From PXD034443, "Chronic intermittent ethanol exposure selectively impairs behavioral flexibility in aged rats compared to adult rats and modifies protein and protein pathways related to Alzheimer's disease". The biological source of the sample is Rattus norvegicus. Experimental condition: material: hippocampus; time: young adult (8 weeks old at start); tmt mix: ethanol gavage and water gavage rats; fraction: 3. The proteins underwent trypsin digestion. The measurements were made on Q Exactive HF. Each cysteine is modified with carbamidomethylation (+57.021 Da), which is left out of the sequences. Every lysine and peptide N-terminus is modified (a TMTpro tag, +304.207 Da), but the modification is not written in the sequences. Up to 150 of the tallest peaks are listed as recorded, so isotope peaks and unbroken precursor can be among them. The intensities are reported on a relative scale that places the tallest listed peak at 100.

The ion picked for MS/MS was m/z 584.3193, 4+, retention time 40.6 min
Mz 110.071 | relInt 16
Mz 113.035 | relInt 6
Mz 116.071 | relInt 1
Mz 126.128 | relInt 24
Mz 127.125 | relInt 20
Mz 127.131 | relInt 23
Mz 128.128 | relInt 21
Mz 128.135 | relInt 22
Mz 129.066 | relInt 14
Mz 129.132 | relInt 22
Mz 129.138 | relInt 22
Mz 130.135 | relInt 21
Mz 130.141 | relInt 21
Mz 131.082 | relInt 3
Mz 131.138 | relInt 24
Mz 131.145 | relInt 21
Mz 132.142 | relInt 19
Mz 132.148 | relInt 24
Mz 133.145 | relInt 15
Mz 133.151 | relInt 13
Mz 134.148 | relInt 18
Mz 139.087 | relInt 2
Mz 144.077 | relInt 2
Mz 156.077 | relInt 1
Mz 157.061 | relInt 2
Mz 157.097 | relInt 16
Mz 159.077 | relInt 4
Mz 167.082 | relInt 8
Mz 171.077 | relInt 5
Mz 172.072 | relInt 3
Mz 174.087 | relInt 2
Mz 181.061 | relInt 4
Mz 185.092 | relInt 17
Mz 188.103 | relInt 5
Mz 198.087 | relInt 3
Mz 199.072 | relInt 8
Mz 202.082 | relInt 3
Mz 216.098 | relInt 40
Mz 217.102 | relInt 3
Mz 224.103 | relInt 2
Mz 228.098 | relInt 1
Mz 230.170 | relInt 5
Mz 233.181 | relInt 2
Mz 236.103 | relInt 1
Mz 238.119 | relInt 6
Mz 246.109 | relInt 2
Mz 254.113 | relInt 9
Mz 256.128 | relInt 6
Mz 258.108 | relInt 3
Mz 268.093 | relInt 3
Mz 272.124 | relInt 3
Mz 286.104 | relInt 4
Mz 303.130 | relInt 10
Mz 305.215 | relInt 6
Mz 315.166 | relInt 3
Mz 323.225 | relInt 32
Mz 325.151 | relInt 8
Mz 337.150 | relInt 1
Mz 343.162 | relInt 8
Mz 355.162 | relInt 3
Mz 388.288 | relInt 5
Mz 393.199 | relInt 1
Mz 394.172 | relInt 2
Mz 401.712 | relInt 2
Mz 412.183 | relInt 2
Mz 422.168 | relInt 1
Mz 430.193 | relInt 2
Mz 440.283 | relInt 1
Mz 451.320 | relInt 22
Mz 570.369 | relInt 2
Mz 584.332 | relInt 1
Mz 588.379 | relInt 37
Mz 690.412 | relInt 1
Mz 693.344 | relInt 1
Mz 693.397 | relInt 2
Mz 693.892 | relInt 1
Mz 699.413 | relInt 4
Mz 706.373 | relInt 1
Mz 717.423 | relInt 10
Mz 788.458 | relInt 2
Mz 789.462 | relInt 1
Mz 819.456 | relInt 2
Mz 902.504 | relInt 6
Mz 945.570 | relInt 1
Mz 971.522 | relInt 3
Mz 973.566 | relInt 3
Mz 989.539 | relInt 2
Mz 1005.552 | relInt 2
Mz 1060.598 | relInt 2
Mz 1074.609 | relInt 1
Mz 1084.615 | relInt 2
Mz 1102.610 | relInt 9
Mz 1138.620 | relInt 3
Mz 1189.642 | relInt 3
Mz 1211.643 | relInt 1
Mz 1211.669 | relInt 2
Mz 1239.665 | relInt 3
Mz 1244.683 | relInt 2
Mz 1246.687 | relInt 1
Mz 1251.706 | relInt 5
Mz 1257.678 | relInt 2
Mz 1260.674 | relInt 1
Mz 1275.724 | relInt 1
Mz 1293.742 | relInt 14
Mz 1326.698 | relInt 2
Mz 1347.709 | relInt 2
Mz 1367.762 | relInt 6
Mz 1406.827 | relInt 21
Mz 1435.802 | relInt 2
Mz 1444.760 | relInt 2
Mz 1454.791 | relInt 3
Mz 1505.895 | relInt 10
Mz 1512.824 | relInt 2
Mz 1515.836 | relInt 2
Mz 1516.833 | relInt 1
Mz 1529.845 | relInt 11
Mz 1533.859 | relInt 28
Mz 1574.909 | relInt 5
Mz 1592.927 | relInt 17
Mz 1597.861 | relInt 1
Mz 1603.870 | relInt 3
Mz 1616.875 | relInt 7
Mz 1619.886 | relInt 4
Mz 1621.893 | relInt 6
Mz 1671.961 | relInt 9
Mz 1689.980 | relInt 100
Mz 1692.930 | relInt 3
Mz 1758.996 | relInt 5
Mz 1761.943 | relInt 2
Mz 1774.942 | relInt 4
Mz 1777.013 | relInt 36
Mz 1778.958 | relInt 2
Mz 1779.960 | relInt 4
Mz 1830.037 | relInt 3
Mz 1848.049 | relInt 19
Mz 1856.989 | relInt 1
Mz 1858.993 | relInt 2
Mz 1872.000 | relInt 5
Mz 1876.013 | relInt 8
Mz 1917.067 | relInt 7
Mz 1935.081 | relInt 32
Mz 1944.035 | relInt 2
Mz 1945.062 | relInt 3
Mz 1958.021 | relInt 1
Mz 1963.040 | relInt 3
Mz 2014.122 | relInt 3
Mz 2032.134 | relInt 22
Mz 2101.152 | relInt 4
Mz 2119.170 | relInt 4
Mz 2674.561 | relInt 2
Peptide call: TNSPSASPSVLSNAEHK, 90%
Mods: only the fixed ones
Formula: C87[13C]14H166N24[15N]4O34
Calculated mass: 2333.2472 Da
Precursor error: +0.4 ppm
Share of listed intensity explained: 38%
Bonds covered: 8 of 16
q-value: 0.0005
Order not shown by the fragments: T1-S7, P8-V10
Peak annotations:
110.071,imm H
126.128,reporter
127.125,reporter
127.131,reporter
128.128,reporter
128.135,reporter
129.132,reporter
129.138,reporter
130.135,reporter
130.141,reporter
131.138,reporter
131.145,reporter
132.142,reporter
132.148,reporter
133.145,reporter
133.151,reporter
134.148,reporter
305.215,cleaved tag
451.320,y1
570.369,y2-H2O
588.379,y2
693.397,y10++
693.892,y10++ 13C
699.413,y3-H2O
717.423,y3
788.458,y4
789.462,y4 13C
902.504,y5
971.522,y6-H2O
989.539,y6
1084.615,y7-H2O
1102.610,y7
1367.762,y10-H2O
1454.791,y11-H2O